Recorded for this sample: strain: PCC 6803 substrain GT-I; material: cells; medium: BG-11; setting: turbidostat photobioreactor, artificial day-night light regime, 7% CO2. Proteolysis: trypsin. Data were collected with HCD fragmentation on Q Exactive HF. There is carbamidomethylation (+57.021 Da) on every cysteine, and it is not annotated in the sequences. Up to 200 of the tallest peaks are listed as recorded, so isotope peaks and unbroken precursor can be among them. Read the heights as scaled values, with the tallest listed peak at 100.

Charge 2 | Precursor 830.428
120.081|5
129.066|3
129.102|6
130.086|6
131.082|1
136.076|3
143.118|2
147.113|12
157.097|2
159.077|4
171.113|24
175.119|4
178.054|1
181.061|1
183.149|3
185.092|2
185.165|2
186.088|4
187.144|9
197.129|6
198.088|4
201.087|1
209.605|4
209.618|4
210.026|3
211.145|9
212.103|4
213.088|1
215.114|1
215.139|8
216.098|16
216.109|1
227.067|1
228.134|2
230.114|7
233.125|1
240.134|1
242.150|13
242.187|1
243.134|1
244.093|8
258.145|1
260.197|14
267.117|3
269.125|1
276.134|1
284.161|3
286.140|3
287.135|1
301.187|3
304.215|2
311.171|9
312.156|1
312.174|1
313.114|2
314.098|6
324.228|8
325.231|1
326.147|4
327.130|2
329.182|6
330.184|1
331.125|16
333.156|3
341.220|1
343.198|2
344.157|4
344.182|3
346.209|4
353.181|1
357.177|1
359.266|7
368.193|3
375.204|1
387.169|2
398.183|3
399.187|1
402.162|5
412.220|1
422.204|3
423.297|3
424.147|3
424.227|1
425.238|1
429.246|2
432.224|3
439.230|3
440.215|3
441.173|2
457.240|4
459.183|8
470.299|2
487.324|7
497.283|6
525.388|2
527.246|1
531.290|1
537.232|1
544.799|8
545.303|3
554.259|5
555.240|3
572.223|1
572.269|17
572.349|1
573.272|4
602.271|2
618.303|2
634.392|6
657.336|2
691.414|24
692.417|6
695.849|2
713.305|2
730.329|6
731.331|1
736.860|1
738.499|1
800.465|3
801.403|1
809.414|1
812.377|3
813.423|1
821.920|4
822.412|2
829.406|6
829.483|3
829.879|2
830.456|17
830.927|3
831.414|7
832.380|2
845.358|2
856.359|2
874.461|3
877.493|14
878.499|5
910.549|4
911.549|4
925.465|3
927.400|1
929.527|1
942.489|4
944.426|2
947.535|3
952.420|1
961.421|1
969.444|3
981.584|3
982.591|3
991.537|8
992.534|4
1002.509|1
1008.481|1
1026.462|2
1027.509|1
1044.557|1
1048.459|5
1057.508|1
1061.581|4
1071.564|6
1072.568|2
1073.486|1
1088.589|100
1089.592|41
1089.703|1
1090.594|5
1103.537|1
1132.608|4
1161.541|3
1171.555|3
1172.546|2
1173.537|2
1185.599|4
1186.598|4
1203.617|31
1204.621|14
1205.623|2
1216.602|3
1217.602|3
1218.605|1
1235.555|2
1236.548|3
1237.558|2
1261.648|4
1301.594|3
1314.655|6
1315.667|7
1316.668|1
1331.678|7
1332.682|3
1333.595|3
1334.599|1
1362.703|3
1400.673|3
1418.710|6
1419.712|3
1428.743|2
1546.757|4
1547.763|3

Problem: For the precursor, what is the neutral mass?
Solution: 1658.841 Da, which is the difference m/z − 1.00728 multiplied by 2.

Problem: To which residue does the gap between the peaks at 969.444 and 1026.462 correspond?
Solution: Here the gap is 57.018, a match for glycine (G) with its residue mass of 57.021.

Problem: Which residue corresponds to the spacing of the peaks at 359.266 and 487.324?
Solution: gap=128.058; residue=glutamine (Q); residue mass=128.059

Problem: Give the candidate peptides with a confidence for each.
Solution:
1) IGASQDPNWGFQVLK	99%

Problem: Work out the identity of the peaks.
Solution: [(1088.589, "y9"), (1089.592, "y9 13C"), (1203.617, "y10"), (691.414, "y6"), (171.113, "b2"), (572.269, "b6"), (216.098, "internal SQ"), (331.125, "internal SQD"), (877.493, "y7"), (1204.621, "y10 13C"), (260.197, "y2"), (242.150, "b3"), (147.113, "y1"), (311.171, "b4-H2O"), (244.093, "internal QD"), (544.799, "y9^2+"), (991.537, "y8"), (1315.667, "y11-NH3 13C"), (487.324, "y4"), (359.266, "y3"), (1331.678, "y11"), (1418.710, "y12"), (1314.655, "y11-NH3"), (329.182, "b4"), (129.102, "y1-H2O"), (730.329, "internal PNWGFQ"), (634.392, "y5"), (692.417, "y6 13C"), (130.086, "y1-NH3"), (1071.564, "y9-NH3"), (402.162, "internal ASQD"), (120.081, "imm F"), (554.259, "b6-H2O"), (1090.594, "y9 13C2"), (878.499, "y7 13C"), (457.240, "b5"), (1185.599, "y10-H2O"), (1186.598, "y10-H2O 13C"), (992.534, "y8 13C"), (212.103, "internal PN"), (573.272, "b6 13C"), (1546.757, "y14"), (159.077, "internal AS"), (344.157, "internal GASQ"), (198.088, "internal SQ-H2O"), (821.920, "precursor-NH3^2+"), (1332.682, "y11 13C"), (1419.712, "y12 13C"), (1301.594, "b12"), (301.187, "a4"), (333.156, "internal GFQ"), (545.303, "y9^2+ 13C"), (439.230, "b5-H2O"), (398.183, "internal PNW"), (129.066, "internal GA"), (1400.673, "b13"), (432.224, "internal GFQV"), (440.215, "b5-NH3"), (1547.763, "y14 13C"), (969.444, "b9"), (555.240, "b6-NH3"), (143.118, "a2"), (657.336, "y11-H2O^2+"), (228.134, "internal QV"), (1072.568, "y9-NH3 13C"), (429.246, "a5"), (327.130, "internal DPN"), (313.114, "internal SQD-H2O"), (185.092, "internal DP-CO"), (470.299, "y4-NH3"), (1026.462, "b10"), (1205.623, "y10 13C2"), (602.271, "internal PNWGF"), (341.220, "internal QVL"), (269.125, "internal ASQ-H2O"), (1316.668, "y11-NH3 13C2"), (287.135, "internal ASQ"), (399.187, "internal PNW 13C"), (731.331, "internal PNWGFQ 13C"), (952.420, "b9-NH3"), (736.860, "y13-NH3^2+"), (242.187, "y2-H2O"), (375.204, "internal FQV"), (213.088, "internal DP"), (276.134, "internal FQ"), (131.082, "internal AS-CO"), (330.184, "b4 13C"), (312.174, "b4-H2O 13C")]

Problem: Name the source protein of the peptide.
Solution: Phosphate-binding protein (pstS, P73785), residues 179 to 193.